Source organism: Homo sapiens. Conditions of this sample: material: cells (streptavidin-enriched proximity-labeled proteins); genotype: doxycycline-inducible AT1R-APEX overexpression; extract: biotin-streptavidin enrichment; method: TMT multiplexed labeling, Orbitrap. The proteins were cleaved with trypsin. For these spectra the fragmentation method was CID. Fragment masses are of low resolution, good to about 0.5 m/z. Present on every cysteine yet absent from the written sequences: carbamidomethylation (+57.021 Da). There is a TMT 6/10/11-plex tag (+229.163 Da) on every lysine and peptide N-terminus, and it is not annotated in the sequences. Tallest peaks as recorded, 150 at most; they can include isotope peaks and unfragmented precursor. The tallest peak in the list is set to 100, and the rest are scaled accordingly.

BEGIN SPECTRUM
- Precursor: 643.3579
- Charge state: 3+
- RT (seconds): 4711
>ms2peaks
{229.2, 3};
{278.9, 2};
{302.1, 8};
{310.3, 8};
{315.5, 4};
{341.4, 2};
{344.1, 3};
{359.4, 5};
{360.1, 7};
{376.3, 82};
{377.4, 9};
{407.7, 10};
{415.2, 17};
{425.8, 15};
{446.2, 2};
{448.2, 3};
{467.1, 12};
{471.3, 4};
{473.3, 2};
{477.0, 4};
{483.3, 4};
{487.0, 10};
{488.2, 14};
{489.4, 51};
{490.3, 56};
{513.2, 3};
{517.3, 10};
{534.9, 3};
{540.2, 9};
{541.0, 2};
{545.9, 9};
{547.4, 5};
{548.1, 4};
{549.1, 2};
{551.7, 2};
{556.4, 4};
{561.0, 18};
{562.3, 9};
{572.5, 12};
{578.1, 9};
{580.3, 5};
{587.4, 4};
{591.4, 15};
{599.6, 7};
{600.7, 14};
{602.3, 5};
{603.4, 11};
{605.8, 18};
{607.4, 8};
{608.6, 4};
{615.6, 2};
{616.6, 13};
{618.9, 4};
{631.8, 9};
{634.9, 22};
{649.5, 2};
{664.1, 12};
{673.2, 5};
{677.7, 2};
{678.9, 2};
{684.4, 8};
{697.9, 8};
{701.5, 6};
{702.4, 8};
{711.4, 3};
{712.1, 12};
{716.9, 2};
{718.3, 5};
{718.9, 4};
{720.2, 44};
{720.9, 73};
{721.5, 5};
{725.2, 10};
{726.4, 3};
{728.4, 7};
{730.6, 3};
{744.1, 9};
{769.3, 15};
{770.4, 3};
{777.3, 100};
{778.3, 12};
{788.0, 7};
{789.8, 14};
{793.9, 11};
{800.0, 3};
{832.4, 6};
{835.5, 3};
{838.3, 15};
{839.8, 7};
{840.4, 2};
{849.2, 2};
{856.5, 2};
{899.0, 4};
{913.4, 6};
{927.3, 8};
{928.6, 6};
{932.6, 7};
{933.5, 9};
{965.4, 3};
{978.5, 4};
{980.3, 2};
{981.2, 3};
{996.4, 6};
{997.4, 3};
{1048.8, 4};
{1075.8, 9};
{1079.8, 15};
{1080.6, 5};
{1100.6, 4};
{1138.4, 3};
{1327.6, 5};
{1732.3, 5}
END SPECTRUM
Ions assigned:
| m/z | ion |
|---|---|
| 777.3 | b11++ |
| 376.3 | y1 |
| 489.4 | y2 |
| 720.2 | b10++ |
| 605.8 | b8++ |
| 467.1 | b6++ |
| 603.4 | y3 |
| 793.9 | y11++ |
| 377.4 | y1 isotope |
| 540.2 | b7++ |
| 932.6 | b6 |
| 701.5 | y4-NH3 |
| 832.4 | y5-NH3 |
| 580.3 | y7++ |
| 711.4 | b10-H2O++ |
Best match: ISEPLYFMDNLK
Est. probability: 0.99
Calculated mass: 1927.0531 Da | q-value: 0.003